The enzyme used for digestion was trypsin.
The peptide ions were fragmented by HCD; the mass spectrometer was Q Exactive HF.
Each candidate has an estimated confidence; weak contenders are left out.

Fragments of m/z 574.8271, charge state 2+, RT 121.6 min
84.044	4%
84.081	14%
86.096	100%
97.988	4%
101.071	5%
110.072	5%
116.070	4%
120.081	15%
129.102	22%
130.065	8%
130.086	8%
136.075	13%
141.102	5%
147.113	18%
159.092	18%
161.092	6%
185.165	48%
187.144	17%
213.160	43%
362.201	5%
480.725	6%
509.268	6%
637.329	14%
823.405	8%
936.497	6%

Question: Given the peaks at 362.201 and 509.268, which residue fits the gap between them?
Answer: The match is phenylalanine (F): gap 147.067, residue mass 147.068.

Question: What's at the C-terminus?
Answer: It is lysine (K).

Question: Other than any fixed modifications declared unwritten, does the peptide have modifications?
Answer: No, there is none to report.

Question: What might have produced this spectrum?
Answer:
1. LVLWGAFGTGK (0.99)

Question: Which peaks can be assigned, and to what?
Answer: 147.113 is y1 | 362.201 is y4 | 509.268 is y5 | 637.329 is y7 | 823.405 is y8 | 936.497 is y9 | 213.160 is b2 | 129.102 is y1-18 | 130.086 is y1-17 | 185.165 is a2 | 84.081 is imm K-17 | 86.096 is imm L/I | 120.081 is imm F | 159.092 is imm W

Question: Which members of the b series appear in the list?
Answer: b2.

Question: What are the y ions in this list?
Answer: y1, y4, y5, y7, y8 and y9.